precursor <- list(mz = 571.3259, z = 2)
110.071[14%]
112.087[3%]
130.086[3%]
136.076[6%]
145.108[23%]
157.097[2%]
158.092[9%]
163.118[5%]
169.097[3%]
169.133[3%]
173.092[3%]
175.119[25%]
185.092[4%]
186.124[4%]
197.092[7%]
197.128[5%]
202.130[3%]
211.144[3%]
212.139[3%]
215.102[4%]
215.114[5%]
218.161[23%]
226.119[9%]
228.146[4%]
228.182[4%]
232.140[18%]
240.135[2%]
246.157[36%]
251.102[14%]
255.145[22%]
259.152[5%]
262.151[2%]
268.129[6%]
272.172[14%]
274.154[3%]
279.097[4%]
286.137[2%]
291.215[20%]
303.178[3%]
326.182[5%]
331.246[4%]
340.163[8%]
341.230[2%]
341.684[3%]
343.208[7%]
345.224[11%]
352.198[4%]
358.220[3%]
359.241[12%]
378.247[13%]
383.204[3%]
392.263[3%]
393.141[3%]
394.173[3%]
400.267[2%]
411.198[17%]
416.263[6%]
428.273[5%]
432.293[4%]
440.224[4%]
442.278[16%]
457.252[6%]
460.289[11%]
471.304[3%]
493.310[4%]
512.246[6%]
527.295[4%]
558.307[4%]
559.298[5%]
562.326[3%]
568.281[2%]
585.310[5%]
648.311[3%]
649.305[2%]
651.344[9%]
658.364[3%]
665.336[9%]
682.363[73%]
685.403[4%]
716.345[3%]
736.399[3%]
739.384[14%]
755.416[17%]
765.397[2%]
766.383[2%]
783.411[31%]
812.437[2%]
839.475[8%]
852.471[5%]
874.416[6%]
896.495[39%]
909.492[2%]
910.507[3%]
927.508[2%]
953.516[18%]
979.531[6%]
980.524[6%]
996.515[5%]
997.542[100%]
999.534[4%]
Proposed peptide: [iTRAQ4plex]-TITPQNAPR - 99%
Cleavages seen: 8 of 8; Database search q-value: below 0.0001; Protein match: Bcl-2-associated transcription factor 1 (Bclaf1, Q8K019); Location: 303-311; Organism: Mus musculus; Order not fixed by the main ion series: none
Ions assigned: 682.363 is y6; 896.495 is y8; 246.157 is b1; 783.411 is y7; 175.119 is y1; 218.161 is a1; 145.108 is tag ion; 255.145 is y2-NH3; 411.198 is int PQNA; 442.278 is b3-H2O; 272.172 is y2; 359.241 is b2; 460.289 is b3; 158.092 is y1-NH3; 665.336 is y6-NH3; 226.119 is int PQ; 340.163 is int PQN; 343.208 is y3; 457.252 is y4; 326.182 is y3-NH3; 585.310 is y5; 852.471 is b7-H2O; 440.224 is y4-NH3; 685.403 is b5; 331.246 is a2; 432.293 is a3; 562.326 is prec-H2O(2+); 112.087 is immonium R-NH3; 383.204 is y7-H2O(2+); 341.684 is y6(2+); 169.097 is int AP; 766.383 is y7-NH3; 341.230 is b2-H2O; 765.397 is y7-H2O; 568.281 is y5-NH3

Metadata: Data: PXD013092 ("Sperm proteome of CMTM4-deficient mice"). Source species: Mus musculus. Recorded for this sample: material: sperm; itraq mix: Cmtm4 knockout and wild type. Enzyme used for proteolysis: trypsin. These spectra were measured on Q Exactive.